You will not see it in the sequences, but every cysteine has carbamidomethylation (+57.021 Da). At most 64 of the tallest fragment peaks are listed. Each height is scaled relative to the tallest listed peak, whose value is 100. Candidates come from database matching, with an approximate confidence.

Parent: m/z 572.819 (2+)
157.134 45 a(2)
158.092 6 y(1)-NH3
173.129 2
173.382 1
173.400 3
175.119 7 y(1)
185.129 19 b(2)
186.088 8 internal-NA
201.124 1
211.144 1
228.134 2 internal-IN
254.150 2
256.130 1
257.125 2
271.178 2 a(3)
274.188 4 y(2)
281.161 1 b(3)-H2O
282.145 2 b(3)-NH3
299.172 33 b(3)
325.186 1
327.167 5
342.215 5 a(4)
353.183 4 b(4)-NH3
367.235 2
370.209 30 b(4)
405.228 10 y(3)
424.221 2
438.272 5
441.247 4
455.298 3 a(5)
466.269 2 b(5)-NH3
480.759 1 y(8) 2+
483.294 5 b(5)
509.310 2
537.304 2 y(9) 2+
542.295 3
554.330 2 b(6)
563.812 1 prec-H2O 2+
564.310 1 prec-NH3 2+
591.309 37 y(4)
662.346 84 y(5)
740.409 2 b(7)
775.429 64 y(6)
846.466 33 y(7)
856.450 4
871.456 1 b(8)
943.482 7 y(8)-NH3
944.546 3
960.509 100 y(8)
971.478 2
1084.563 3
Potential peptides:
- AINALAWMVR: 99%
Modified residues: none | Molecular formula: C52H85N15O12S | Bonds covered: 9 of 9 | Protein: 4-hydroxy-3-methylbut-2-enyl diphosphate reductase (ispH, A0A0D8FRX4) | Protein positions: 21-30 | Protein's organism: Ferrimicrobium acidiphilum | Measured neutral mass: 1143.623 Da | Residues whose order the peaks leave open: none

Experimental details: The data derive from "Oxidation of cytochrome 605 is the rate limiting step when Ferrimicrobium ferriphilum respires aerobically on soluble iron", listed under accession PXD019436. Organism of origin: Ferrimicrobium acidiphilum DSM 19497. Sample details: run type: fraction series; strain: DSM 19497; material: cells; fraction: basic reverse phase fraction 05. Enzyme used for proteolysis: trypsin. Fragmentation was carried out by HCD, with Orbitrap Fusion as the instrument.